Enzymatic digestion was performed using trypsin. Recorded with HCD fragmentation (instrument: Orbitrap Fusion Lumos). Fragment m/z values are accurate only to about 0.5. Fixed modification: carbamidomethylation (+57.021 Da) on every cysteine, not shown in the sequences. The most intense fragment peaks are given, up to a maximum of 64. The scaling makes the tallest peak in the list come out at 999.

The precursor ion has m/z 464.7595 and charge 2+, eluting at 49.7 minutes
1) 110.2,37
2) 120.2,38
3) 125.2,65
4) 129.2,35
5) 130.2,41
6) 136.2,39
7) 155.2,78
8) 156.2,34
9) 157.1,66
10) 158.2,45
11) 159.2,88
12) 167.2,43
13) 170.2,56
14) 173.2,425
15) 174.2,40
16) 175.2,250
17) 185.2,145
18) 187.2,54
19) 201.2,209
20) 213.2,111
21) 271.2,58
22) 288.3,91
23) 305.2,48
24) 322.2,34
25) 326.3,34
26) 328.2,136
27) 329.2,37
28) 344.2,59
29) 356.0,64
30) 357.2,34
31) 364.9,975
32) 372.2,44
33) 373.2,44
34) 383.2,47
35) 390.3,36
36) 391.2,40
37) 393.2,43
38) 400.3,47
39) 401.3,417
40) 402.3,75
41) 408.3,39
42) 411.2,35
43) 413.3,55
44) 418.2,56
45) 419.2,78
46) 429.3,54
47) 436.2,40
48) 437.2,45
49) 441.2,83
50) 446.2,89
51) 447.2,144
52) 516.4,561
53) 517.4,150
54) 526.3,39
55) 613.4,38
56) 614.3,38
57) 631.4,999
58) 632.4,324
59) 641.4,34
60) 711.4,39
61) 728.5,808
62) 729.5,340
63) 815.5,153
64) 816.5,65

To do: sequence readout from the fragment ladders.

With m/z 464.7595 and charge 2+, the precursor has a neutral mass of 927.504 Da.

For the y series, read from the C-terminus and start from water plus a proton (19.018):
y1 175.2: +156.2 = R
y2 288.3: +113.1 = L/I
y3 401.3: +113.0 = L/I
y4 516.4: +115.1 = D
y5 631.4: +115.0 = D
y6 728.5: +97.1 = P
y7 815.5: +87.0 = S
Intact peptide (MH+) less the final y ion: 113.0 = L/I

The b series goes from the N-terminus, and its starting value is a proton (1.007):
b2 201.2: +200.2 = maybe A + E, or L/I + S, or T + V; order not shown
b4 413.3: +212.1 = maybe D + P, or L/I + V; order not shown
b6 641.4: +228.1 = maybe D + L/I, or E + V, or M + P, or N + N; order not shown
MH+ less water exceeds the last b ion by 269.1, corresponding to maybe L/I + R; order not shown

Calculated mass 927.503 Da; matched peptide LSPDDLLR. The ladders do not distinguish L from I.

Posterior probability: 0.99
Assigned peaks:
157.1: y1-H2O
173.2: a2
175.2: y1
201.2: b2
271.2: y2-NH3
288.3: y2
364.9: y6(2+)
401.3: y3
402.3: y3 isotope
408.3: y7(2+)
413.3: b4
516.4: y4
517.4: y4 isotope
631.4: y5
632.4: y5 isotope
641.4: b6
711.4: y6-NH3
728.5: y6
729.5: y6 isotope
815.5: y7
816.5: y7 isotope